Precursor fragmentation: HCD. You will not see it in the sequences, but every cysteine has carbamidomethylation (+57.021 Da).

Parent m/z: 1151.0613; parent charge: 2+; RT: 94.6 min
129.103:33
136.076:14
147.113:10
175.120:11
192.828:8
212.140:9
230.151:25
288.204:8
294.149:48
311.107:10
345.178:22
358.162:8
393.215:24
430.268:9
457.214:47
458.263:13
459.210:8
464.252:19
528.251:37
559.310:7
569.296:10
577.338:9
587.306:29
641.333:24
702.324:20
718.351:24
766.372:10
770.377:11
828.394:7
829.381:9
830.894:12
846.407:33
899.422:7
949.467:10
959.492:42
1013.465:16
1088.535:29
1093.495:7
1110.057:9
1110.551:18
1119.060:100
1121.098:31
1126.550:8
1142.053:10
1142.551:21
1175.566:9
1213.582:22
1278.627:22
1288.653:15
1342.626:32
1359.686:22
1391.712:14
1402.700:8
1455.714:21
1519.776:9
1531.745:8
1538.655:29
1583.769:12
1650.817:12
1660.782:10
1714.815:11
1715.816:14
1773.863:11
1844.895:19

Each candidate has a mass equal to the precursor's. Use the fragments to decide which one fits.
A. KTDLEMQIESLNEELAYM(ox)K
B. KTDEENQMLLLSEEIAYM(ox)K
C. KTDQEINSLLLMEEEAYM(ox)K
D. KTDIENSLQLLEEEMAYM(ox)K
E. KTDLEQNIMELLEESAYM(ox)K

KTDLEMQIESLNEELAYM(ox)K, option A. Matched b and y ions per candidate: 31 for A, 16 for B, 8 for C, 11 for D and 11 for E.

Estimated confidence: 99%
Identified fragments:
129.103	y1-H2O
136.076	immonium Y
147.113	y1
212.140	b2-H2O
230.151	b2
294.149	y2
311.107	int(YM(ox))
345.178	b3
358.162	int(DLE)
393.215	y3-CH4SO
430.268	a4
457.214	y3
458.263	b4
459.210	int(TDLE)
464.252	y4-CH4SO
528.251	y4
559.310	a5
569.296	b5-H2O
577.338	y5-CH4SO
587.306	b5
641.333	y5
718.351	b6
766.372	b13++
770.377	y6
828.394	b7-H2O
829.381	b7-NH3
830.894	b14++
846.407	b7
899.422	y7
949.467	y8-CH4SO
959.492	b8
1013.465	y8
1088.535	b9
1119.060	parent-CH4SO++
1126.550	y9
1142.053	parent-H2O++
1142.551	parent-NH3++
1175.566	b10
1213.582	y10
1278.627	y11-CH4SO
1288.653	b11
1342.626	y11
1391.712	y12-CH4SO
1402.700	b12
1455.714	y12
1519.776	y13-CH4SO
1531.745	b13
1583.769	y13
1650.817	y14-CH4SO
1660.782	b14
1714.815	y14
1715.816	y14 M+1
1773.863	b15
1844.895	b16